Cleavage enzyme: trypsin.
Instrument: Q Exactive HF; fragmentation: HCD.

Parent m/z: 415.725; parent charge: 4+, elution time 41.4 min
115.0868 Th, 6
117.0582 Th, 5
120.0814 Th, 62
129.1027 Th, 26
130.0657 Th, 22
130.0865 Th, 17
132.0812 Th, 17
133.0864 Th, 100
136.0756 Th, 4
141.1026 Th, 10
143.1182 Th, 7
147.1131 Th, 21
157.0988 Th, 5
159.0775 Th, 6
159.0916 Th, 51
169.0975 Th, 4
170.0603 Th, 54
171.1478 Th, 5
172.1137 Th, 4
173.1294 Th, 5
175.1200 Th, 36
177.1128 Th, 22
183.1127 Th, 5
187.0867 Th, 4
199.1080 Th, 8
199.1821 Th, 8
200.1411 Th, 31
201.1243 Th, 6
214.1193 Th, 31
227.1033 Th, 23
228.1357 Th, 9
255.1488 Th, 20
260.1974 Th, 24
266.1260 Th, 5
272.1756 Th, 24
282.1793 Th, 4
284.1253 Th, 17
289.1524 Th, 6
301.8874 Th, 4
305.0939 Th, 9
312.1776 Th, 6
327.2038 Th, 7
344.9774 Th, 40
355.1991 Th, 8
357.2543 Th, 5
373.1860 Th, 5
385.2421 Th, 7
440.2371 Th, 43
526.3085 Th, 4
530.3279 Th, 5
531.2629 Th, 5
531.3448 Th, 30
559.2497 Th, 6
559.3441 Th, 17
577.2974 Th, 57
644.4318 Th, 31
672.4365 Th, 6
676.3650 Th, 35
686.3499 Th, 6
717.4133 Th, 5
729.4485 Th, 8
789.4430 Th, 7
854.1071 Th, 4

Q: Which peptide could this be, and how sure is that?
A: AGFPEGVVNIVHGAHR (0.99)

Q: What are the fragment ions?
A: 120.0814 is imm. F | 175.1200 is y1 | 266.1260 is int HGA | 284.1253 is int PEG | 289.1524 is y5^2+ | 312.1776 is y2 | 327.2038 is int VNI | 373.1860 is b4 | 440.2371 is y4 | 559.2497 is b6 | 577.2974 is y5 | 676.3650 is y6 | 789.4430 is y7